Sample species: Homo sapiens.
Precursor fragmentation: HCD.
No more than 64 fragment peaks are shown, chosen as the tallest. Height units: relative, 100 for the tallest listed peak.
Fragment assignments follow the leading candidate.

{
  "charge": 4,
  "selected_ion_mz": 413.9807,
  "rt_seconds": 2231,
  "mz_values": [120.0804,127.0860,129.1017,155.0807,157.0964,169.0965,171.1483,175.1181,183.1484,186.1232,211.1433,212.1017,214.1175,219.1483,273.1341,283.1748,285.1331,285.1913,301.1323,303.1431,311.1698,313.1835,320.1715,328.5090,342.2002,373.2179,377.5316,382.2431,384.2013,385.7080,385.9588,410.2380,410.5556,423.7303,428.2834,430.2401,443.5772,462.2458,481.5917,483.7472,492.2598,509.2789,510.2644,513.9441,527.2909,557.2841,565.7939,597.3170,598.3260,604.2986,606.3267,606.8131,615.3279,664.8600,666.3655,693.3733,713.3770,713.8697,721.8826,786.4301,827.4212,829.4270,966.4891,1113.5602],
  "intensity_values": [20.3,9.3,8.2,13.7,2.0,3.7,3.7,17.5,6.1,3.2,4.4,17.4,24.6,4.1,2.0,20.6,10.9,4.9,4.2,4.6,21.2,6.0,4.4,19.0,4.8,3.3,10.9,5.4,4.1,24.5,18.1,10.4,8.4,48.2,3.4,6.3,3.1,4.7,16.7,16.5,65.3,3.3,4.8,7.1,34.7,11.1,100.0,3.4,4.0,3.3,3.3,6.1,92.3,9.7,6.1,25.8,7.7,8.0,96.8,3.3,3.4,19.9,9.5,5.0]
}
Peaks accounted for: Imm-F 120.0804, int(PG-CO) 127.0860, int(GV-CO) 129.1017, int(PG) 155.0807, int(GV) 157.0964, y1 175.1181, a2 183.1484, b2 211.1433, int(PGG) 212.1017, int(GGV) 214.1175, int(FH) 285.1331, int(PGGV) 311.1698, int(GGVV) 313.1835, int(YR) 320.1715, y8^3 328.5090, y6^2 342.2002, y3 373.2179, y9^3 377.5316, int(VFH) 384.2013, y14^4 385.7080, y14^4 M+1 385.9588, int(PGGVV) 410.2380, y10^3 410.5556, y7^2 423.7303, y4 430.2401, y11^3 443.5772, y13^3 481.5917, y8-NH3^2 483.7472, y8^2 492.2598, y5-H2O 509.2789, y5-NH3 510.2644, y14^3 513.9441, y5 527.2909, y9-NH3^2 557.2841, y9^2 565.7939, int(FHYR) 604.2986, y10-H2O^2 606.3267, y10-NH3^2 606.8131, y10^2 615.3279, y11^2 664.8600, y6-NH3 666.3655, y12^2 693.3733, y13-NH3^2 713.3770, y13^2 721.8826, y7-NH3 829.4270, y8-NH3 966.4891, y9-NH3 1113.5602
Proposed sequence: LPGGVVFHYRPGPTR, firm, 99%
Mods: none; Calculated monoisotopic mass: 1651.8947 Da; Share of listed intensity explained: 91%; Protein: Aggrecan core protein (ACAN, P16112); Taxon: Homo sapiens; Order not shown by the fragments: P13-T14